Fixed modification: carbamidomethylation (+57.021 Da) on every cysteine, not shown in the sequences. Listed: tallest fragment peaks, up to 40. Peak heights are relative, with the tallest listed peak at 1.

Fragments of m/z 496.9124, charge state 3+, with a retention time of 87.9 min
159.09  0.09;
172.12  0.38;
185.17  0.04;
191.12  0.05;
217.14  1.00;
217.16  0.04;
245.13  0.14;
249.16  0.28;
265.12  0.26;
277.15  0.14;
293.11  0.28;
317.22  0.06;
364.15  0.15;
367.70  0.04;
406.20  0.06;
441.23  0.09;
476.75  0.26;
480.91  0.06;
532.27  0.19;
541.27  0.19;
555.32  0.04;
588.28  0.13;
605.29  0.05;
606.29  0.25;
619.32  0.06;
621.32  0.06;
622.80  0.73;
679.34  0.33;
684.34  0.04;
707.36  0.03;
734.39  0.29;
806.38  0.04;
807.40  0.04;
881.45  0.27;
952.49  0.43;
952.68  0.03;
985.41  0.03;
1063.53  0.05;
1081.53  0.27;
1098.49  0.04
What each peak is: 317.22 is y(3) | 606.29 is y(5) | 734.39 is y(6) | 367.70 is y(6)++ | 881.45 is y(7) | 441.23 is y(7)++ | 952.49 is y(8) | 476.75 is y(8)++ | 1081.53 is y(9) | 541.27 is y(9)++ | 622.80 is y(10)++ | 679.34 is y(11)++ | 245.13 is b(2) | 588.28 is y(5)-H2O | 1063.53 is y(9)-H2O | 532.27 is y(9)-H2O++ | 217.14 is a(2) | 249.16 is int LY-CO | 265.12 is int YE-CO | 277.15 is int LY | 293.11 is int YE | 364.15 is int YEA | 406.20 is int LYE
Hits:
  MLYEAFKECGIK - 99%
Formula: C67H105N15O19S2
Calculated monoisotopic mass: 1487.7153 Da
Backbone bonds with an ion: 8 of 11
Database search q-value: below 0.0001
Protein: Succinyl-CoA ligase beta subunit (sucC1, O67330)
Species: Aquifex aeolicus
Neutral mass: 1487.715 Da

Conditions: The sample material stems from Aquifex aeolicus. Experimental condition: strain: VF5; material: cells; medium: SME mineral medium with H2/CO2 and thiosulfate; time: late exponential phase; extract: soluble fraction. The protease here was trypsin. Recorded with HCD fragmentation (instrument: Q Exactive).